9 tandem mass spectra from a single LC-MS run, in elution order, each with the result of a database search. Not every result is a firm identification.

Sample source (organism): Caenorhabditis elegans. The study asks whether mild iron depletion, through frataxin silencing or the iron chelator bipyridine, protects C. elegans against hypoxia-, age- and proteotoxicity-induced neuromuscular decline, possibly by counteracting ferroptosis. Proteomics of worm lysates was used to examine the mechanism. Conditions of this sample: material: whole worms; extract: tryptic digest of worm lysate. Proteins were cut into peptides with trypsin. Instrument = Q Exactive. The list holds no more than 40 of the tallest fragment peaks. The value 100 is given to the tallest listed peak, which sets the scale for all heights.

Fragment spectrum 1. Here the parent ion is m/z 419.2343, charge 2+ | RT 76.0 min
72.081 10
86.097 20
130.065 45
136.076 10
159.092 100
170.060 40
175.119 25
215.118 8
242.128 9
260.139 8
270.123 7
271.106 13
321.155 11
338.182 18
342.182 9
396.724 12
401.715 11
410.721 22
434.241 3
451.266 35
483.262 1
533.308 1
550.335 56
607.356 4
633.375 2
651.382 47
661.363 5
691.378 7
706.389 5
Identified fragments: none made
ID: no reliable match

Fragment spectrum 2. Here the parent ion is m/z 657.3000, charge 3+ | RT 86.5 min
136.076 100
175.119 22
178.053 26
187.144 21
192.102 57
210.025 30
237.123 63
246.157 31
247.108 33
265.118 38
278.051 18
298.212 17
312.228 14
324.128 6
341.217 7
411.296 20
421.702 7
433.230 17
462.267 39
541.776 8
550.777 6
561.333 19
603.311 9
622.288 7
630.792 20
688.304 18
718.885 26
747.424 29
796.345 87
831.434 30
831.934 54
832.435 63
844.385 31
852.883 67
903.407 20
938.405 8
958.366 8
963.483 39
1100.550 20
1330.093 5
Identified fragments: none made
ID: no confident match

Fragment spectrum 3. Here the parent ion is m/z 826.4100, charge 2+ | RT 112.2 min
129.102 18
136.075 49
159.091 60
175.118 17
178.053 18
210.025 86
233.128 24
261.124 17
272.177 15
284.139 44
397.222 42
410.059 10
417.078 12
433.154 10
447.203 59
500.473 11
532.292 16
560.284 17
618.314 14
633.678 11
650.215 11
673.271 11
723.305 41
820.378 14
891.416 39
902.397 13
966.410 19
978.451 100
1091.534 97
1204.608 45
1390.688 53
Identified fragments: none made
ID: unknown
Several fragments fit a peptide of similar m/z: YPWIISASDDQTVR (2+), giving y(1)+ = 175.12 | b(2)+ = 261.12 | b(3)+ = 447.20 | b(4)+ = 560.28 | y(7)+ = 820.38 | y(8)+ = 891.42 | y(9)+ = 978.45 | y(10)+ = 1091.53 | y(12)+ = 1390.69

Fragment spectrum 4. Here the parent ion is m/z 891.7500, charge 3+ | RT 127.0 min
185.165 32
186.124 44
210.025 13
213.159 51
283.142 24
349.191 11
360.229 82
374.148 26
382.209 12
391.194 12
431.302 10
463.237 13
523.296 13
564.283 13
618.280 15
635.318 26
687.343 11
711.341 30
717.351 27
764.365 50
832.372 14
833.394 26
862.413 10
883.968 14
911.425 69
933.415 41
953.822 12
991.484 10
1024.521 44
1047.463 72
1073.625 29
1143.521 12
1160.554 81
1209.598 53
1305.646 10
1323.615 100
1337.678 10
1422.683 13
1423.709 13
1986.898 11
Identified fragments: none made
ID: not identified

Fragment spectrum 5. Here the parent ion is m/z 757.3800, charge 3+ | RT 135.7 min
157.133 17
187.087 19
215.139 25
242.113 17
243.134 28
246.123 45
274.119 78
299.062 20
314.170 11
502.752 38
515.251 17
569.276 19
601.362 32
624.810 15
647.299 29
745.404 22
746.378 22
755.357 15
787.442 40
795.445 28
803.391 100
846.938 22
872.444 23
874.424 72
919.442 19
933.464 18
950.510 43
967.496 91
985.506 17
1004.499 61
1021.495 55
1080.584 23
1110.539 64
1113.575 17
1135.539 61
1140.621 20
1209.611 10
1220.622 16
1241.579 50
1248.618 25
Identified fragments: b(10)++ = 502.75 | y(5)-NH3+ = 515.25 | b(12)++ = 624.81 | y(6)+ = 647.30 | y(8)+ = 803.39 | y(9)+ = 874.42 | b(9)+ = 933.46 | b(10)+ = 1004.50 | y(10)+ = 1021.50 | b(11)+ = 1135.54 | a(12)+ = 1220.62 | b(12)+ = 1248.62
ID: ASMSRPFGVAMLFAGVDQEGAK via the M+1 peak
Reliability: 90%
Probably mixed in: SWMC(cam)YWGVNALK (2+), giving b(2)+ = 274.12 | y(6)+ = 601.36 | y(7)+ = 787.44 | y(8)+ = 950.51 | y(9)+ = 1110.54 | y(10)+ = 1241.58

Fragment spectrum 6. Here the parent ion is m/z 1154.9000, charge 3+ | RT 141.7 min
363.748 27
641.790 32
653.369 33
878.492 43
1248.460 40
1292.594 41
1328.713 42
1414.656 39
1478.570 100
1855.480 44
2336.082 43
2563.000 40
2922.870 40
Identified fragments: b(17)-NH3++ = 878.49 | y(11)+ = 1248.46 | b(13)+ = 1328.71 | y(13)+ = 1478.57
ID: TNLGLHPVLNAPTPFSILVETSGSNEDHDMEK
Reliability: 60%
Close rivals: something else [40%]

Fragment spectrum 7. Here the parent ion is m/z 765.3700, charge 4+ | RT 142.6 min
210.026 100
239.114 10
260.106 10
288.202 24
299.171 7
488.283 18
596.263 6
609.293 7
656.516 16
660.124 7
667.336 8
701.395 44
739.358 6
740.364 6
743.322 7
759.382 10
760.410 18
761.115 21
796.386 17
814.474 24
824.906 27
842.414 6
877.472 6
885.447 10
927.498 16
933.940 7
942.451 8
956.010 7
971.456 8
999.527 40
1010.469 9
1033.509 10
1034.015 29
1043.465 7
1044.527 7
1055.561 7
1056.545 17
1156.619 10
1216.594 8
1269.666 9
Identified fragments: none made
ID: no confident match

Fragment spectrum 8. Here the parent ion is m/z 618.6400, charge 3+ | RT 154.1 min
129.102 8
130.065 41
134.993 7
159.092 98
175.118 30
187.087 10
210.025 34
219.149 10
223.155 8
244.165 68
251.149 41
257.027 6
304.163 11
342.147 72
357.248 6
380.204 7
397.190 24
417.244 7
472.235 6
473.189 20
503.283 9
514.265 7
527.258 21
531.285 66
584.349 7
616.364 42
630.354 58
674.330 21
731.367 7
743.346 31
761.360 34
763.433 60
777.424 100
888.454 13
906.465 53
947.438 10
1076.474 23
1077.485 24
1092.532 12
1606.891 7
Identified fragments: imm(W) = 159.09 | y(1)+ = 175.12 | a(2)+ = 223.16 | b(2)+ = 251.15 | y(2)+ = 304.16 | b(3)-H2O+ = 380.20 | y(3)+ = 417.24 | y(4)-NH3+ = 514.27 | b(4)+ = 527.26 | y(4)+ = 531.29 | y(5)+ = 630.35 | b(5)+ = 674.33 | b(6)-H2O+ = 743.35 | b(6)+ = 761.36 | y(6)+ = 777.42 | y(7)-H2O+ = 888.45 | y(7)+ = 906.47 | b(7)+ = 947.44 | b(8)+ = 1076.47 | b(8)+ isotope = 1077.49 | y(8)+ = 1092.53
ID: HLFEFSWEFVNLER via the M+1 peak
Reliability: 90%

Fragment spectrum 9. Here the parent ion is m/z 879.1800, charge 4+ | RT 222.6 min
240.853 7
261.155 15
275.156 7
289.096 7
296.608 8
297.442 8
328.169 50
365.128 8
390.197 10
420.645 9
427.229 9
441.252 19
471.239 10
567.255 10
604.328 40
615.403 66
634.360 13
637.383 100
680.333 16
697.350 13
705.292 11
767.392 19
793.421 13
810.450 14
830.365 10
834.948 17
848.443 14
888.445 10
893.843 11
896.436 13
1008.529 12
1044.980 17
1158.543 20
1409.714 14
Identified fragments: none made
ID: no reliable match